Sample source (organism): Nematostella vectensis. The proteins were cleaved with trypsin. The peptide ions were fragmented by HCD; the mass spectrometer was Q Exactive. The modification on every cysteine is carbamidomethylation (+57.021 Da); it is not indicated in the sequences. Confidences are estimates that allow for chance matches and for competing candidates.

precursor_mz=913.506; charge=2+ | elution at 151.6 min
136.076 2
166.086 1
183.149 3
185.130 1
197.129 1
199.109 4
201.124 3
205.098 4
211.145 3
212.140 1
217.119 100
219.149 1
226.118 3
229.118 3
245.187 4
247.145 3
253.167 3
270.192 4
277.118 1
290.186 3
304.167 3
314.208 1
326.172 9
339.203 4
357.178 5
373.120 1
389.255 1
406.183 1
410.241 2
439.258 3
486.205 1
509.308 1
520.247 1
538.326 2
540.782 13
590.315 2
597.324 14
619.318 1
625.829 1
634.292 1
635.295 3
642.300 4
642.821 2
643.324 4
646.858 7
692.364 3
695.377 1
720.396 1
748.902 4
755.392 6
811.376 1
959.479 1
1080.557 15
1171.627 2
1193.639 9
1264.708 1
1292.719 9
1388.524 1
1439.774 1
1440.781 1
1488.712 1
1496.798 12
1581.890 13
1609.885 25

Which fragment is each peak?
183.149  LP-28 internal
199.109  y2-18
201.124  DL-28 internal
205.098  FG internal
211.145  LP internal
217.119  y2
219.149  VF-28 internal
229.118  DL internal
247.145  VF internal
253.167  b2-17
270.192  b2
304.167  VFG internal
326.172  DLP internal
373.120  PCD internal
439.258  DLPL internal
486.205  PCDL internal
538.326  PLDIV internal
540.782  b9^2+
597.324  b10^2+
642.300  b5
646.858  b11^2+
720.396  b12^2+
748.902  b13^2+
755.392  b6
1080.557  b9
1193.639  b10
1264.708  a11
1292.719  b11
1439.774  b12
1440.781  b12 isotope
1496.798  b13
1581.890  a14
1609.885  b14

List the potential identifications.
LRPCDLPLDIVFGIPT
Estimated confidence: 0.99

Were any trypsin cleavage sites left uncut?
None.